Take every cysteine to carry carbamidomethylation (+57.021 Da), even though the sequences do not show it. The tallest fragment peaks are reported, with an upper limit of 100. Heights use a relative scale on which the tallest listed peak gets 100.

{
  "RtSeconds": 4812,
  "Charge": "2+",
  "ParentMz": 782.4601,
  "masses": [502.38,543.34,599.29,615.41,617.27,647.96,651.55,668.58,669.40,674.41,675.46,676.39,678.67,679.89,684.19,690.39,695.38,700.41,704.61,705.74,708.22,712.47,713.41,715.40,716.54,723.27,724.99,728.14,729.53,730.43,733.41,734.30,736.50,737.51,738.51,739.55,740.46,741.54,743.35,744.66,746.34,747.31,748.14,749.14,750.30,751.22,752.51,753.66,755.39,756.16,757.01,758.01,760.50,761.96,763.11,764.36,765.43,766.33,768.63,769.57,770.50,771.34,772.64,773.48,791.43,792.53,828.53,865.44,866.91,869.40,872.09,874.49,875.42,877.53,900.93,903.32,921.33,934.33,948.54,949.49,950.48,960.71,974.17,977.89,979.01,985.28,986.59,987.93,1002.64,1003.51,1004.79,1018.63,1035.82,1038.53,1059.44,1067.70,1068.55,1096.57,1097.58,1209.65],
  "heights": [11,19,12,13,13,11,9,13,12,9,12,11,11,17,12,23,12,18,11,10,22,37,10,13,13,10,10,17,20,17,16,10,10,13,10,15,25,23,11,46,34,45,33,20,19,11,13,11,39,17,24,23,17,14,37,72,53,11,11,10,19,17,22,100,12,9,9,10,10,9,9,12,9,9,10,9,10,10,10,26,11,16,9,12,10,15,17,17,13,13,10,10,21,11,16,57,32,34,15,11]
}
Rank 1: QLLLFSATFPVTVK
P(correct): 0.90
Elemental formula: C76H122N16O19; Explained intensity: 12%; Backbone bonds with an ion: 6 of 13; Precursor neutral mass: 1562.906 Da
Peaks accounted for:
y5	543.34
y6	690.39
y7	791.43
y9	949.49
y10	1096.57
y11	1209.65
b5	615.41
b8	874.49
b7-H2O	755.39
a6	674.41
y9 M+1	950.48
y10 M+1	1097.58

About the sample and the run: The protein sample was treated with trypsin for digestion. Fragmented using CID. Fragment m/z values are accurate only to about 0.5.